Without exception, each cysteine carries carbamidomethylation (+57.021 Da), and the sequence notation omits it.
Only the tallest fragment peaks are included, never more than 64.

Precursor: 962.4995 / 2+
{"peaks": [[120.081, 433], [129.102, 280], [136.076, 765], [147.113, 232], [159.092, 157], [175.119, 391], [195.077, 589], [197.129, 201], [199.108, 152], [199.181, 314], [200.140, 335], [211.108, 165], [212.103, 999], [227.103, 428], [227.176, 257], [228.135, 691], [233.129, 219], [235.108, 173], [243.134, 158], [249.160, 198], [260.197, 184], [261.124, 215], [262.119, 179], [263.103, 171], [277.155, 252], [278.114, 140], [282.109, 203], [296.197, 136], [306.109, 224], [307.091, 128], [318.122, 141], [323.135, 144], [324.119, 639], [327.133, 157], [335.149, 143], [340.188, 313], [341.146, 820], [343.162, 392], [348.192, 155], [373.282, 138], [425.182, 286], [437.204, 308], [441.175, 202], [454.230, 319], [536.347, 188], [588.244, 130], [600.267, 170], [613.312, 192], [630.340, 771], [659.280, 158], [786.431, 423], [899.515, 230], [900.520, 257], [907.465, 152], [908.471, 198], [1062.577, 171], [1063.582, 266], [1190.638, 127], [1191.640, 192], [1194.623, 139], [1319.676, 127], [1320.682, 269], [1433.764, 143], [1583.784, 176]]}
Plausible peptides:
1. NPELYIAYFNYYLLK, confident, 99%
Formula: C96H134N18O24
Theoretical neutral mass: 1922.9818 Da
Precursor mass error: +1.4 ppm
Matched intensity: 42%
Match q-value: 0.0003
Organism: Treponema denticola
Neutral mass: 1922.984 Da
Residues the ladder does not order: N1-P2, Y5-I6, A7-Y11
Assignments: 120.081 is Imm-F; 129.102 is y1-H2O; 136.076 is Imm-Y; 147.113 is y1; 195.077 is b2-NH3; 212.103 is b2; 260.197 is y2; 323.135 is b3-H2O; 324.119 is b3-NH3; 340.188 is int(PEL); 341.146 is b3; 348.192 is int(YIA); 373.282 is y3; 425.182 is int(YFN); 437.204 is b4-NH3; 441.175 is int(NYY); 454.230 is b4; 536.347 is y4; 588.244 is int(YFNY); 600.267 is b5-NH3; 1194.623 is y9

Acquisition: The sample derives from Treponema denticola ATCC 35405. Sample details: strain: ATCC 35405. For digestion, trypsin was used. Instrument: Q Exactive (fragmentation by HCD).